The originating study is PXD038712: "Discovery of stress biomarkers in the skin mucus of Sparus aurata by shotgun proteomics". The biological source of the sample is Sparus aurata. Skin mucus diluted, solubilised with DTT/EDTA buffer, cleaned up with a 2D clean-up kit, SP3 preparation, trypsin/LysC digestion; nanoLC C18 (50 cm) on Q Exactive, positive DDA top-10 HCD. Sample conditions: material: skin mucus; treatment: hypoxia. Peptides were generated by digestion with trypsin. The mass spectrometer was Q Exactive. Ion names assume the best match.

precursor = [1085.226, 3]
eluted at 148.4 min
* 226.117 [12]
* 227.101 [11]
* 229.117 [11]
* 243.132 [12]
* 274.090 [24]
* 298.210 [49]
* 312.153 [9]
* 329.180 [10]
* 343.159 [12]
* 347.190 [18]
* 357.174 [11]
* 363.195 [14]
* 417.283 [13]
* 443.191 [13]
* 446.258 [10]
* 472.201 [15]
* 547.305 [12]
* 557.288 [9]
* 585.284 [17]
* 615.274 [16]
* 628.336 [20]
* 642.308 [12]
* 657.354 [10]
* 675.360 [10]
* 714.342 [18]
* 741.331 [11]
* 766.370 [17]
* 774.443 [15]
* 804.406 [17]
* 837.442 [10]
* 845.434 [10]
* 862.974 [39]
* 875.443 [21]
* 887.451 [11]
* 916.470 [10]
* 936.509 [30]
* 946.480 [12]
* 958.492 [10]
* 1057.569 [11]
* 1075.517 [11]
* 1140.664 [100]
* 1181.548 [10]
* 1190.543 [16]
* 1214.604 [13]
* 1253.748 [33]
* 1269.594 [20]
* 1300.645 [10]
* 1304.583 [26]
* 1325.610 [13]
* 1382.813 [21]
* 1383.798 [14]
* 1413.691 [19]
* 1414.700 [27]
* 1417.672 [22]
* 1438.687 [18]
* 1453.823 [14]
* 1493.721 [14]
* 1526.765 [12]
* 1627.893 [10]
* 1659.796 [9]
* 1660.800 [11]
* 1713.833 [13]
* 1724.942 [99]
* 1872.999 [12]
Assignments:
ion	m/z
y3	347.19
y4	446.26
y5	547.31
y6	675.36
y7	804.41
y8	875.44
y9	946.48
y10	1075.52
y11	1190.54
y12	1304.58
y13	1417.67
y15	1659.80
b13	1269.59
y3-H2O	329.18
y6-H2O	657.35
b7-H2O	766.37
internal-LND	343.16
internal-ELN	357.17
internal-ELND	472.20
y15 isotope	1660.80
First choice: YSGYLTVAGTAGQILVLELNDEAAEQTVEAK
Confidence in the match: 90%
Elemental formula: C143H229N35O51; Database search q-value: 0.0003; Organism: Sparus aurata